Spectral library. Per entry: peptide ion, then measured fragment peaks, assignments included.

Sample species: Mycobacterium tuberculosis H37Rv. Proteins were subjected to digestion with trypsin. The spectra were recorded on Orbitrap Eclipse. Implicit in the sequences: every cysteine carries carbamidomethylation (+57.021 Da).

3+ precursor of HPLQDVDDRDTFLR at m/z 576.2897
[110.07, 221] "imm H"
[120.08, 114] "imm F"
[129.10, 72]
[131.12, 63]
[136.08, 81]
[141.10, 45]
[158.09, 64] "y(1)-NH3"
[175.12, 296] "y(1)"
[181.66, 68]
[183.11, 71]
[183.15, 51]
[186.12, 117]
[187.14, 86]
[199.18, 76]
[201.12, 999]
[225.12, 55]
[229.12, 173]
[235.12, 69] "b(2)"
[242.15, 97]
[288.20, 52] "y(2)"
[325.15, 42]
[330.19, 77] "b(3)-H2O"
[356.20, 44]
[401.29, 48]
[404.23, 60] "y(6)²⁺"
[412.70, 219]
[423.25, 68]
[461.74, 237] "y(7)²⁺"
[513.32, 197]
[514.31, 43]
[519.75, 408]
[543.83, 58]
[553.26, 140]
[568.79, 70] "y(9)²⁺"
[569.29, 73] "y(9)²⁺ M+1"
[570.29, 122] "precursor-H2O³⁺"
[571.39, 173]
[633.80, 292]
[636.86, 78]
[640.34, 61]
[651.85, 49]
[662.32, 52]
[668.29, 41]
[681.82, 45] "y(11)-NH3²⁺"
[684.33, 718]
[689.32, 49]
[690.34, 64] "y(11)²⁺"
[698.43, 153]
[740.84, 141]
[743.41, 63]
[746.88, 110] "y(12)²⁺"
[749.85, 841]
[787.38, 69] "b(7)-H2O"
[795.40, 232] "y(13)²⁺"
[798.93, 42]
[845.50, 280]
[922.39, 96]
[923.38, 43]
[1015.61, 103]
[1021.46, 53]
[1086.65, 71]
[1136.48, 94]
[1201.67, 74]
[1272.72, 56]
How sure: 0.99

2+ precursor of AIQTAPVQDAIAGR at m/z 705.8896
[120.08, 19]
[133.06, 70]
[157.13, 93] "a(2)"
[169.13, 22]
[175.12, 39] "y(1)"
[181.66, 20]
[183.15, 18]
[185.13, 45] "b(2)"
[185.16, 25]
[207.11, 62]
[212.10, 77] "int QT-H2O"
[213.16, 26]
[226.12, 19]
[230.11, 44] "int QT"
[235.11, 28]
[242.15, 22] "int IQ"
[283.14, 37]
[303.18, 35] "y(3)"
[313.19, 64] "b(3)"
[315.20, 23]
[325.19, 30] "int PVQ"
[330.19, 31]
[339.20, 48]
[354.18, 40]
[371.24, 52]
[372.19, 19]
[389.19, 19]
[396.22, 94] "b(4)-H2O"
[414.24, 42] "b(4)"
[422.24, 20]
[424.22, 20]
[463.76, 49] "y(9)²⁺"
[467.26, 76] "b(5)-H2O"
[487.30, 70] "y(5)"
[506.26, 31]
[545.31, 56]
[569.38, 18]
[595.82, 24]
[602.33, 43] "y(6)"
[604.83, 76] "y(12)-H2O²⁺"
[646.35, 80]
[682.46, 21]
[688.35, 25]
[696.88, 91] "precursor-H2O²⁺"
[730.39, 61] "y(7)"
[759.44, 80]
[765.37, 19]
[767.45, 24]
[801.38, 19]
[829.46, 29] "y(8)"
[830.47, 56]
[835.48, 24]
[909.47, 23] "y(9)-NH3"
[917.51, 133]
[926.51, 999] "y(9)"
[954.56, 24]
[971.49, 24]
[988.54, 46]
[997.54, 147] "y(10)"
[1041.61, 21]
[1098.59, 213] "y(11)"
[1176.61, 24]
[1209.62, 28] "y(12)-NH3"
[1226.65, 36] "y(12)"
How sure: 0.99

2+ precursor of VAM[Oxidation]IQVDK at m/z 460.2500
[129.07, 98]
[129.10, 279] "y(1)-H2O"
[130.09, 90] "y(1)-NH3"
[136.08, 187]
[143.12, 341] "a(2)"
[147.11, 143] "y(1)"
[155.08, 107]
[155.12, 121]
[157.10, 151]
[159.08, 130]
[171.11, 172] "b(2)"
[173.13, 263]
[175.12, 524]
[183.11, 259]
[185.09, 115]
[201.12, 193]
[219.08, 100]
[221.09, 123]
[228.13, 87]
[229.12, 114]
[242.15, 110]
[246.15, 88]
[249.09, 189]
[249.16, 97]
[251.17, 999]
[262.14, 161] "y(2)"
[288.20, 249]
[330.19, 165]
[358.19, 355]
[359.20, 872]
[361.21, 214] "y(3)"
[378.72, 157]
[379.21, 86]
[380.11, 154]
[416.72, 177]
[442.25, 155]
[443.24, 111]
[452.24, 723]
[472.24, 129] "y(4)-NH3"
[484.30, 170]
[489.27, 151] "y(4)"
[501.33, 129]
[507.75, 308]
[516.76, 918]
[547.28, 230]
[566.29, 596]
[576.32, 87]
[597.34, 124]
[597.82, 134]
[598.34, 137]
[599.34, 224]
[602.35, 316] "y(5)"
[616.82, 126]
[621.81, 175]
[644.35, 292]
[677.35, 102]
[685.38, 341] "y(6)-CH4SO"
[700.38, 89]
[719.39, 91]
[749.39, 327] "y(6)"
[756.43, 336] "y(7)-CH4SO"
[807.41, 99]
[820.42, 320] "y(7)"
[886.45, 106]
How sure: 0.99